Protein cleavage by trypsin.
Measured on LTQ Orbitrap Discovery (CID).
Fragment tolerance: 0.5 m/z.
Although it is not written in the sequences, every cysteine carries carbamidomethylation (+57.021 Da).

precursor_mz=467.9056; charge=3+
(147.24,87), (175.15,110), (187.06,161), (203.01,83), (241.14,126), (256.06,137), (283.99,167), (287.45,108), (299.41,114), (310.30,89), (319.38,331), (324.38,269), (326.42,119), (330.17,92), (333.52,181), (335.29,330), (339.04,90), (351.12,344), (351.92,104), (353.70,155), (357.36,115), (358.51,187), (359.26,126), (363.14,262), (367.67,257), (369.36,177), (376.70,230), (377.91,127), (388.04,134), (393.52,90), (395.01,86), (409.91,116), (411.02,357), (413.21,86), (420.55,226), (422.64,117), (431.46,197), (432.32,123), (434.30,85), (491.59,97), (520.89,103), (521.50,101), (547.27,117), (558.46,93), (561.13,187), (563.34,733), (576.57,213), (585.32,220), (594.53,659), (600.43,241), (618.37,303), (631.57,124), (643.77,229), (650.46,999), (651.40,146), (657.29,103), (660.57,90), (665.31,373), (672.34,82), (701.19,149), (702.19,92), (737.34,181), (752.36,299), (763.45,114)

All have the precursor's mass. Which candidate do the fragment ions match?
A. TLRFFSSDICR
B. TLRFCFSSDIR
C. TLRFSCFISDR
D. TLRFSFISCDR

It is A, TLRFFSSDICR. Per candidate, the matched b and y ions number 12 for A, 5 for B, 5 for C and 5 for D.

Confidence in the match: 98%
Peak annotations:
  175.15 y1
  333.52 b5²⁺
  335.29 y2
  369.36 y6²⁺
  376.70 b6²⁺
  420.55 b7²⁺
  563.34 y4
  594.53 y9²⁺
  650.46 y5
  651.40 y5 13C
  665.31 b5
  737.34 y6
  752.36 b6